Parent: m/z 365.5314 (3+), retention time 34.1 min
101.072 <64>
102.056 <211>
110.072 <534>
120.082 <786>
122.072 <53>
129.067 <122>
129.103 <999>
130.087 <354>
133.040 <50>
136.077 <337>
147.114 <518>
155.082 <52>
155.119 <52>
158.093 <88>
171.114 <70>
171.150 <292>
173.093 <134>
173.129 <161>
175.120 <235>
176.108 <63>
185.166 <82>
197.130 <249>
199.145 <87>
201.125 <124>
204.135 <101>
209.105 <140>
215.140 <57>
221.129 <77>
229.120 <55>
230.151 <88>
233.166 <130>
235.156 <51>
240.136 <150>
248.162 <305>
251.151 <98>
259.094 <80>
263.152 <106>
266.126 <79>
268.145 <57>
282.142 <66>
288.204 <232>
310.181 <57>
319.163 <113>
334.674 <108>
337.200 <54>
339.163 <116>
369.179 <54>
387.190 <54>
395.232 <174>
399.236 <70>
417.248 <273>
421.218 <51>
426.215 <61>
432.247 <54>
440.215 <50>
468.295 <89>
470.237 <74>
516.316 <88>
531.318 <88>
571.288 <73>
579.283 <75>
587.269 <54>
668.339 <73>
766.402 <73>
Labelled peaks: y1 147.114; y2 248.162; y3 395.232; y6 766.402; b5 587.269; y1-H2O 129.103; y1-NH3 130.087; y2-H2O 230.151; y5-H2O++ 310.181; b4-H2O 440.215; a2 173.093; EKE-H2O internal 369.179; EKE internal 387.190; imm. E 102.056; imm. F 120.082
Hits:
  AEKEELFTK | near certain
Molecular formula: C49H79N11O17; Calculated mass: 1093.5655 Da; Precursor error: +6.2 ppm; Intensity explained: 41%; Backbone bonds with an ion: 5 of 8; Protein: Ftr2p (FTR2, A0A1D8PFV2); Residues: 347-355; Taxon: Candida albicans; Measured neutral mass: 1093.572 Da; Stretches of unproven order: A1-K3

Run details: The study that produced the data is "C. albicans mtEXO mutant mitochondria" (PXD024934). Source organism: Candida albicans. The peptides result from digestion with trypsin. Fragmentation: HCD; instrument: LTQ Orbitrap Elite.